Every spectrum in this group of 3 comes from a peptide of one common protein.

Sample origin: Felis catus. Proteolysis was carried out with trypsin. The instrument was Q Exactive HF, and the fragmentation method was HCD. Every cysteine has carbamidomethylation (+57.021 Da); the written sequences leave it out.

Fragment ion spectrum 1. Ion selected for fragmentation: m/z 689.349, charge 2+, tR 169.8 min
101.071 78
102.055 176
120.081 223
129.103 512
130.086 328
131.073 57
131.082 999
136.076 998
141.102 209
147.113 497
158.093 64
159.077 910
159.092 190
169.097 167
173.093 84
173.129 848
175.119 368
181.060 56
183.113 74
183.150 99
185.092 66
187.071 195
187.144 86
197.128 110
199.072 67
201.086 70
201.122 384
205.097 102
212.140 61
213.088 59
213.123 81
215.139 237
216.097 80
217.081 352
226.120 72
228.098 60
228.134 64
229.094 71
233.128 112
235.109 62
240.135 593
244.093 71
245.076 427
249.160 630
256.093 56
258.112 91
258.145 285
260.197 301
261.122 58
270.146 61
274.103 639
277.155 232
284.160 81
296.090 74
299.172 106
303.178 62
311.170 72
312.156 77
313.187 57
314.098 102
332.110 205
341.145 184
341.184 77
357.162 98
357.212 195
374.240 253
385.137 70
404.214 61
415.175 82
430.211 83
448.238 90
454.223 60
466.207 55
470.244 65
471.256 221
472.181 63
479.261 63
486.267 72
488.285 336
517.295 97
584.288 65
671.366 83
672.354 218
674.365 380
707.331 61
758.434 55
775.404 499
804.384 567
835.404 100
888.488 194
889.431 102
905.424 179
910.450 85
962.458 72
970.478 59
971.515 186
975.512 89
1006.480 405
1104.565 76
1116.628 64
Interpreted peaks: y(1) +K (147.113) | y(2) +L (260.197) | y(3) +N (374.240) | y(4) +N (488.285) | y(5) +W (674.365) | y(6) +T (775.404) | y(7) +L (888.488) | y(8) +S (975.512) | y(9) +E (1104.565) | b(2) +SA (159.077) | b(3) +D (274.103) | y(1)-H2O (129.103) | y(1)-NH3 (130.086) | y(3)-NH3 (357.212) | y(4)-NH3 (471.256) | y(8)-H2O++ (479.261) | b(3)-H2O (256.093) | b(4)-H2O (385.137) | a(2) (131.082) | internal DES-H2O (314.098) | internal DES (332.110) | internal WNN (415.175) | E immonium (102.055) | W immonium (159.092)
Peptide: SADESLTWNNLK
Estimated confidence: 90%

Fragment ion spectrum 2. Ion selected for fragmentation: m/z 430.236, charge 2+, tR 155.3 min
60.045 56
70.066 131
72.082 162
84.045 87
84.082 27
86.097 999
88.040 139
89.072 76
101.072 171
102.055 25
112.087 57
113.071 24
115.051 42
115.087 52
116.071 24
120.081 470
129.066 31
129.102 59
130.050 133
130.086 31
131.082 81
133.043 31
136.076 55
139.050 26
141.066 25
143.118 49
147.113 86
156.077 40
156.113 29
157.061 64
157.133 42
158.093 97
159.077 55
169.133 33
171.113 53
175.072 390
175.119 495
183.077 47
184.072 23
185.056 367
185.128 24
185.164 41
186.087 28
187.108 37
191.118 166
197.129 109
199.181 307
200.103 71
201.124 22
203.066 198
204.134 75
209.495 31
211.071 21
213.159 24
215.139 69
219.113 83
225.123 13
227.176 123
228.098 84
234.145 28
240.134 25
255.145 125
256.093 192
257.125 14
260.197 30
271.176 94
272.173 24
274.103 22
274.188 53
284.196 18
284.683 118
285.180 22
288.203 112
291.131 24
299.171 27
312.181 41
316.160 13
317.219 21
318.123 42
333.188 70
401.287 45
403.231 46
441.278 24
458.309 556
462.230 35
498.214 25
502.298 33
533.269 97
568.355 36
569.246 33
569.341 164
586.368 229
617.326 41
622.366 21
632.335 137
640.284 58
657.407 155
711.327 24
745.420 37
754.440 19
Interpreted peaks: y(1) +R (175.119) | y(2) +L (288.203) | y(3) +L (401.287) | y(4) +G (458.309) | y(5) +Q (586.368) | y(6) +A (657.407) | b(2) +DS (203.066) | b(3) +A (274.103) | y(1)-NH3 (158.093) | y(2)-NH3 (271.176) | y(4)-NH3 (441.278) | y(5)-NH3 (569.341) | b(2)-H2O (185.056) | b(3)-H2O (256.093) | a(1) (88.040) | a(2) (175.072) | internal SA-CO (131.082) | internal SA-H2O (141.066) | internal GL-CO (143.118) | internal SA (159.077) | internal GL (171.113) | internal QG (186.087) | internal LL-CO (199.181) | internal AQ (200.103) | internal LL (227.176) | internal AQG (257.125) | internal GLL (284.196) | internal QGL (299.171) | S immonium (60.045) | Q-NH3 immonium (84.045) | L/I immonium (86.097) | Q immonium (101.072) | R-NH3 immonium (112.087)
Peptide: DSAQGLLR
Estimated confidence: 99%
Looks chimeric with: FAAAYCR (2+, m/z 429.70): b(2) (219.113) | y(3) (498.214) | y(4) (569.246) | y(5) (640.284) | y(6) (711.327)

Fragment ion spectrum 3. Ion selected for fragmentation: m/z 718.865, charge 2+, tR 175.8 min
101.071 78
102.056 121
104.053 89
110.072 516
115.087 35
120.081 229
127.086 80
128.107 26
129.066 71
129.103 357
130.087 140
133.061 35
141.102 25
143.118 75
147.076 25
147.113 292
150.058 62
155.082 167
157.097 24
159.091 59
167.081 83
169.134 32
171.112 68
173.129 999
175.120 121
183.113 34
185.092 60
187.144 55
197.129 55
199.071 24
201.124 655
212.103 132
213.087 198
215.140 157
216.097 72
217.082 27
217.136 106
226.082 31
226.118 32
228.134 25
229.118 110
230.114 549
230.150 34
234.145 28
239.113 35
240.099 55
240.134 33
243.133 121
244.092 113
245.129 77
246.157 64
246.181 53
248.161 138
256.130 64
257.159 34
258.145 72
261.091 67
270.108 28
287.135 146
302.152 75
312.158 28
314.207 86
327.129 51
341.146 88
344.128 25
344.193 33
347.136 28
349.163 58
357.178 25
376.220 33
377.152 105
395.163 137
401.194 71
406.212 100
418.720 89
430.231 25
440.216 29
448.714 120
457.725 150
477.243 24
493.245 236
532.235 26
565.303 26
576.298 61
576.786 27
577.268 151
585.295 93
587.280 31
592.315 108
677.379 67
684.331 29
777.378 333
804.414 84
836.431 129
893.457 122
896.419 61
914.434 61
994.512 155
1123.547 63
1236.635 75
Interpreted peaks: y(1) +K (147.113) | y(2) +V (246.181) | y(3) +C (406.212) | y(4) +S (493.245) | y(5) +V (592.315) | y(7) +PF (836.431) | y(7)++ (418.720) | y(8) +G (893.457) | y(9) +T (994.512) | y(10) +E (1123.547) | y(11) +L (1236.635) | b(2) +TV (201.124) | b(3) +L (314.207) | y(1)-H2O (129.103) | y(1)-NH3 (130.087) | b(2)-H2O (183.113) | a(2) (173.129) | internal TGP (256.130) | internal GPF (302.152) | internal VSC (347.136) | E immonium (102.056) | F immonium (120.081)
Peptide: TVLETGPFVSCVK
Estimated confidence: 90%

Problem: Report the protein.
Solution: Serotransferrin (TF, A0ABI7XZV6).

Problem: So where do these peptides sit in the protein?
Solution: TVLETGPFVSCVK (48-60), DSAQGLLR (321-328), SADESLTWNNLK (460-471).

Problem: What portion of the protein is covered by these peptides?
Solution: 33 of 708 amino acid residues (5%).